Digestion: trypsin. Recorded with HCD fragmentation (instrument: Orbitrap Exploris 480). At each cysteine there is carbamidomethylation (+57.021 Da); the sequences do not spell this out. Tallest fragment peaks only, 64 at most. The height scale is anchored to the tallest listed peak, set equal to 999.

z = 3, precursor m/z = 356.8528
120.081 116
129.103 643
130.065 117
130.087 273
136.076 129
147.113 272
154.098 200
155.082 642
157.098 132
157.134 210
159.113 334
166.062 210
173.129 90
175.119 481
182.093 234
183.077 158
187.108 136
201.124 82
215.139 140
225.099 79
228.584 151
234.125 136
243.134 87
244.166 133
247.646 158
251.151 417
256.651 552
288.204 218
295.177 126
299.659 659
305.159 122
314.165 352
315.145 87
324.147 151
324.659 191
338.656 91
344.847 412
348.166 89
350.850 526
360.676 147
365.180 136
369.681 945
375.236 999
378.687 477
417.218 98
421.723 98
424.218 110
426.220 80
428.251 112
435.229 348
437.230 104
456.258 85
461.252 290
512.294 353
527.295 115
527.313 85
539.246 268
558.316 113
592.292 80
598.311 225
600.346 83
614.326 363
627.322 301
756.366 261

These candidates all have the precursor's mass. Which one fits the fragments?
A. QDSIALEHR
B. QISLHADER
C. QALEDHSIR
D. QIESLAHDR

C, sequence QALEDHSIR. b and y ion matches: 1 for A, 1 for B, 10 for C and 1 for D.

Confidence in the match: very strong
What each peak is: 173.129 is int SI-CO, 175.119 is y1, 182.093 is b2-H2O, 183.077 is b2-NH3, 201.124 is int SI, 215.139 is int LE-CO, 225.099 is int HS, 243.134 is int LE, 247.646 is y4-H2O 2+, 256.651 is y4 2+, 288.204 is y2, 295.177 is b3-H2O, 305.159 is y5-H2O 2+, 314.165 is y5 2+, 338.656 is b6-H2O 2+, 350.850 is prec-H2O 3+, 369.681 is y6-H2O 2+, 375.236 is y3, 378.687 is y6 2+, 424.218 is b4-H2O, 426.220 is y7-H2O 2+, 435.229 is y7 2+, 512.294 is y4, 539.246 is b5-H2O, 627.322 is y5, 756.366 is y6